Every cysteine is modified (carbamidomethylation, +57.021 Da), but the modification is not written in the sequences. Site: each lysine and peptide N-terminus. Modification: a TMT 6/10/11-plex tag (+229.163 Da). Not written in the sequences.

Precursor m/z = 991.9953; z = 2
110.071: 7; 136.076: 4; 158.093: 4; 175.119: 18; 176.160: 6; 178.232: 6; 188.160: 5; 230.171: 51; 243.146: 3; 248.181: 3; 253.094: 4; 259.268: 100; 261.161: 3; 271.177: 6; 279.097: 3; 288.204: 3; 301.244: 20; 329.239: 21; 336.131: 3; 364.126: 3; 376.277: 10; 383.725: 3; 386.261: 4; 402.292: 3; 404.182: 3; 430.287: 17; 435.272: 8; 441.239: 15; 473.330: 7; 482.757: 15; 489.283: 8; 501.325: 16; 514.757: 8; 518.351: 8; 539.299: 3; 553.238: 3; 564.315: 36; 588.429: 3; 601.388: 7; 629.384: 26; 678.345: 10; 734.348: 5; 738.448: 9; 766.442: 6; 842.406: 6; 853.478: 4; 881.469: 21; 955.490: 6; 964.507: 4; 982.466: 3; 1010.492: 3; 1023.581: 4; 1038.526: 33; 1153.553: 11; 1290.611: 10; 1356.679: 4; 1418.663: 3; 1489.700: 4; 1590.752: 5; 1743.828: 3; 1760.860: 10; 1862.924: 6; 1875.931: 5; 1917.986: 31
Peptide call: VTAQHDM[Oxidation]IYDEFIR
ID confidence: 0.99
Formula: C85[13C]4H136N21[15N]O27S | Calculated monoisotopic mass: 1981.9771 Da | Precursor mass error: -0.5 ppm | Share of listed intensity explained: 56% | Backbone bonds with an ion: 12 of 13 | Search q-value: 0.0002 | Source protein: Putative Rieske 2Fe-2S iron-sulfur protein YhfW (yhfW, O07622) | Location: 78-91 | Observed mass: 1981.976 Da | Order not fixed by the main ion series: Y9-D10
Ion assignments:
- y1, 175.119
- y2, 288.204
- y3, 435.272
- y4, 564.315
- y6, 842.406
- y7, 955.490
- b1, 329.239
- b2, 430.287
- b3, 501.325
- b4, 629.384
- b5, 766.442
- b6, 881.469
- b7++, 514.757
- y1-NH3, 158.093
- y2-NH3, 271.177
- y8-CH4SO, 1038.526
- y9-CH4SO, 1153.553
- y10-CH4SO, 1290.611
- y13-CH4SO, 1590.752
- b7-CH4SO, 964.507
- b7-H2O, 1010.492
- a1, 301.244
- a2, 402.292
- a3, 473.330
- a4, 601.388
- a5, 738.448
- a6, 853.478
- H immonium, 110.071
- Y immonium, 136.076
- whole tag, 230.171

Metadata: Sample source (organism): Bacillus subtilis PY79. Conditions of this sample: strain: PY79; material: mature spores; extract: high pH reversed-phase peptide fraction; fraction: 2. Cleaved with trypsin. The spectra were recorded on Orbitrap Fusion.